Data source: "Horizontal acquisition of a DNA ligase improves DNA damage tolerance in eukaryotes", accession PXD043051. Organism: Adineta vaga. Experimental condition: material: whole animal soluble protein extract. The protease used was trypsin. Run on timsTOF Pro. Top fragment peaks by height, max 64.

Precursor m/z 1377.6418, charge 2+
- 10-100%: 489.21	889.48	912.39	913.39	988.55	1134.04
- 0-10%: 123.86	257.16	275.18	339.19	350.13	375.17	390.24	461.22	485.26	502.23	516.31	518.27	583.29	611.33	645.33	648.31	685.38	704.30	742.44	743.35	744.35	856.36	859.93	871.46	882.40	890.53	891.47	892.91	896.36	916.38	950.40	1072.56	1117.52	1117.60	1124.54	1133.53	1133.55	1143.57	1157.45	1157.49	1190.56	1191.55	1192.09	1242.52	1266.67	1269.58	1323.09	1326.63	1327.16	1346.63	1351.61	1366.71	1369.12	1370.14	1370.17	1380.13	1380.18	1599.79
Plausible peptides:
#1 C[Carbamidomethyl]TLNPYYNESFTFEVPFEQIQK 90%
Formula: C127H180N28O39S; Theoretical neutral mass: 2753.2683 Da; Error: +0.3 ppm; Share of listed intensity explained: 49%; Bond coverage: 10 of 21; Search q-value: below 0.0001; Order not shown by the fragments: C1-L3, P5-Y7, N8-E9, F11-F13, P16-E18, Q19-I20, Q21-K22
What each peak is: 257.16 y2-H2O+, 275.18 y2+, 375.17 b3+, 461.22 a4+, 489.21 b4+, 502.23 int. PFEQ, 516.31 y4+, 871.46 y7-H2O+, 889.48 y7+, 912.39 b7+, 988.55 y8+, 1117.60 y9+, 1124.54 y18-H2O++, 1133.53 y18++, 1190.56 y19++, 1242.52 b10+, 1369.12 precursor-NH3++, 1599.79 y13+